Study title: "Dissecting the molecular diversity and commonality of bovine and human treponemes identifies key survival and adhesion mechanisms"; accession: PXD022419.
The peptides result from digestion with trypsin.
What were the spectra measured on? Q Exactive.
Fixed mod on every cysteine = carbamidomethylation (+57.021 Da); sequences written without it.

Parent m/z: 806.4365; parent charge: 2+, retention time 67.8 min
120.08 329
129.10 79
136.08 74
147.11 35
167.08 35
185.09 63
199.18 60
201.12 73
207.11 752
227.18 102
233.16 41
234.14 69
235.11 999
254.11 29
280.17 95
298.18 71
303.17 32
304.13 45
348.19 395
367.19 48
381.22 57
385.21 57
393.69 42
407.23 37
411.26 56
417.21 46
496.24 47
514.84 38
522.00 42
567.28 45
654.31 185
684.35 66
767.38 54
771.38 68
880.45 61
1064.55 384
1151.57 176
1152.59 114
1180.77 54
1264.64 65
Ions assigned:
- y1, 147.11
- y2, 234.14
- y3, 381.22
- y4, 496.24
- y5, 567.28
- y6, 654.31
- y10, 1064.55
- y11, 1151.57
- b2, 235.11
- b3, 348.19
- y1-18, 129.10
- a2, 207.11
- internal-SP-18, 167.08
- internal-SP, 185.09
- internal-IL-28, 199.18
- internal-LS, 201.12
- internal-IL, 227.18
- internal-LSP-18, 280.17
- internal-LSP, 298.18
- internal-LSPS, 385.21
- internal-ILSP, 411.26
- F immonium, 120.08
Rank 1: SFILSPSLLSADFSK
Match confidence: 0.99
Modified residues: none; Formula: C75H118N16O23; Theoretical neutral mass: 1610.8556 Da; Precursor mass error: +1.8 ppm; Share of listed intensity explained: 81%; Backbone bonds with an ion: 10 of 14; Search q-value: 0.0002